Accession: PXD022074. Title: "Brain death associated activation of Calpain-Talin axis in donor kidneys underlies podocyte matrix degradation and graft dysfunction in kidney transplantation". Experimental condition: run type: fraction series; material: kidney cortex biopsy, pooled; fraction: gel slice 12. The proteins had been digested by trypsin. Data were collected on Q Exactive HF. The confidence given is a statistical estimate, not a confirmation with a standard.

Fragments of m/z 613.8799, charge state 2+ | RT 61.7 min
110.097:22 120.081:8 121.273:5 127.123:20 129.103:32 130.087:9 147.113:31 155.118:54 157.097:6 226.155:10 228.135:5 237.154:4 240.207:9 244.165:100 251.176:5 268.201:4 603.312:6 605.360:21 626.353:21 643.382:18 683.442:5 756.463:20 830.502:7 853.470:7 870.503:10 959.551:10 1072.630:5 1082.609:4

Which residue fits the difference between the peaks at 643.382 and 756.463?
For a gap of 113.081, the match is leucine or isoleucine (L/I), with residue mass 113.084.

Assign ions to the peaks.
ion	m/z
imm. F	120.081
a1	127.123
y1-18	129.103
y1-17	130.087
y1	147.113
b1	155.118
y2-18	226.155
int. LN	228.135
a2	240.207
y2	244.165
b2-17	251.176
b2	268.201
precursor-17^2	605.360
b5-17	626.353
b5	643.382
y6	683.442
b6	756.463
y7	830.502
b7-17	853.470
b7	870.503
y8	959.551
y9	1072.630

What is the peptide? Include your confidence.
[Delta:H(2)C(2)]-KIEFVLNLPK (very likely, 90%)

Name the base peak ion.
m/z 244.165 is assigned as y2, that is, the last 2 residues (PK), charge 1+.

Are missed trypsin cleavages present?
Missed cleavages: 1; C-terminal to K1.

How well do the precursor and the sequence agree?
Computed m/z 613.8790, giving +1.5 ppm error.